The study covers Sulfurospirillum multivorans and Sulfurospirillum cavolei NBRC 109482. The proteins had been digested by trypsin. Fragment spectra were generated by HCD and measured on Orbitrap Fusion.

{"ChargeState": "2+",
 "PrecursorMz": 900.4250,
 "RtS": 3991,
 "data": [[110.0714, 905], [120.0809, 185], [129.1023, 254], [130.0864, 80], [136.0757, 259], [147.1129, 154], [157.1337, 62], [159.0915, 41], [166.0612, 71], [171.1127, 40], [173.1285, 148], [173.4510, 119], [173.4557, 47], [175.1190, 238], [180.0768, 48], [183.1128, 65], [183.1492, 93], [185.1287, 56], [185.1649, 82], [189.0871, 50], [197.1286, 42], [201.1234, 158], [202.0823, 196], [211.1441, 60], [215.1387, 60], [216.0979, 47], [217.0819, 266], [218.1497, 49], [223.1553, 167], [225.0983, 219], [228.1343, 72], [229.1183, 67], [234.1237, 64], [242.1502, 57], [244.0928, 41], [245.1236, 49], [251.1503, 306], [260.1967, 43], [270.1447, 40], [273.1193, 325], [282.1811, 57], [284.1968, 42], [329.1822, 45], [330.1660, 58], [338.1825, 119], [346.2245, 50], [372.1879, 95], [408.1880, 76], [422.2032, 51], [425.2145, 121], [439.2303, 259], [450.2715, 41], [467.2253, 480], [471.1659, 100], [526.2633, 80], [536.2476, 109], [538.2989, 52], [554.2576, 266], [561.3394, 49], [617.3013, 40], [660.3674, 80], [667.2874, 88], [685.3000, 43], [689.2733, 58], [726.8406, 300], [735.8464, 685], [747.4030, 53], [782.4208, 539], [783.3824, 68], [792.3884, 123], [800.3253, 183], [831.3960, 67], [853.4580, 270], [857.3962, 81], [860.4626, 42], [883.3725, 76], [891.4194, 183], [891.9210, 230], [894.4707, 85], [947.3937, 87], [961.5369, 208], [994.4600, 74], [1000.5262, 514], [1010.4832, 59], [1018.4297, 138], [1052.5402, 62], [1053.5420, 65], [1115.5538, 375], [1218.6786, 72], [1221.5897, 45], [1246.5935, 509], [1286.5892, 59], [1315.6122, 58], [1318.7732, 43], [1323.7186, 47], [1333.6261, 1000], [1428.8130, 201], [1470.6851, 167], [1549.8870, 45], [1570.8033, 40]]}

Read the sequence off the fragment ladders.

The precursor ion (m/z 900.4250, charge 2+) has a neutral mass of 1798.835 Da.

y-ion ladder, read starting at the C-terminus, from H2O plus a proton (19.018):
y1 175.1190: +156.1012 = R
y2 338.1825: +163.0635 = Y
y3 425.2145: +87.0320 = S
y4 538.2989: +113.0844 = L/I
y6 782.4208: +244.1219 = a gap consistent with F + P, or L/I + M
y7 853.4580: +71.0372 = A
y8 1000.5262: +147.0682 = F
y9 1115.5538: +115.0276 = D
y10 1246.5935: +131.0397 = M
y11 1333.6261: +87.0326 = S
y12 1470.6851: +137.0590 = H
Subtract the last y ion from the whole peptide (MH+): 329.16 = an unread stretch

We read the b series from the N-terminus, starting from a proton (1.007):
b2 217.0819: +216.0746 = a gap consistent with D + T, or E + S
b3 330.1660: +113.0841 = L/I
b4 467.2253: +137.0593 = H
b5 554.2576: +87.0323 = S
b6 685.3000: +131.0424 = M
b7 800.3253: +115.0253 = D
b8 947.3937: +147.0684 = F
b9 1018.4297: +71.0360 = A

Reading, N- to C-terminus: (216.0746 Da)LHSMDFA(244.1219 Da)LSYR (unresolved stretches are given as masses). I and L are not distinguished.

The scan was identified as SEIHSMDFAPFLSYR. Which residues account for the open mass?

216.0746: SE, 216.075 by calculation
244.1219: PF, 244.121 by calculation
Whole peptide: calculated 1798.835 Da, measured 1798.835.

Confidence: 99%
Ion assignments: 175.1190 -> y1, 338.1825 -> y2, 425.2145 -> y3, 538.2989 -> y4, 782.4208 -> y6, 853.4580 -> y7, 1000.5262 -> y8, 1115.5538 -> y9, 1246.5935 -> y10, 1333.6261 -> y11, 1470.6851 -> y12, 735.8464 -> y12 2+, 792.3884 -> y13 2+, 217.0819 -> b2, 330.1660 -> b3, 467.2253 -> b4, 554.2576 -> b5, 685.3000 -> b6, 800.3253 -> b7, 947.3937 -> b8, 1018.4297 -> b9, 408.1880 -> y3-NH3, 1315.6122 -> y11-H2O, 726.8406 -> y12-H2O 2+, 783.3824 -> y13-H2O 2+, 536.2476 -> b5-H2O, 667.2874 -> b6-H2O, 189.0871 -> a2, 439.2303 -> a4, 526.2633 -> a5, 891.4194 -> prec-H2O 2+, 891.9210 -> prec-NH3 2+, 173.1285 -> int. LS-CO, 183.1128 -> int. LS-H2O, 201.1234 -> int. LS, 223.1553 -> int. IH-CO, 225.0983 -> int. HS, 251.1503 -> int. IH, 471.1659 -> int. HSMD, 110.0714 -> imm(H), 120.0809 -> imm(F), 136.0757 -> imm(Y)
Apparently also in the isolation window: IDSC(cam)ELGQFGKLEGGIYDVEAQNR, 3+, precursor 900.10. Ions: 229.1183 -> b2, 617.3013 -> y5, 831.3960 -> y7, 994.4600 -> y8, 1221.5897 -> y11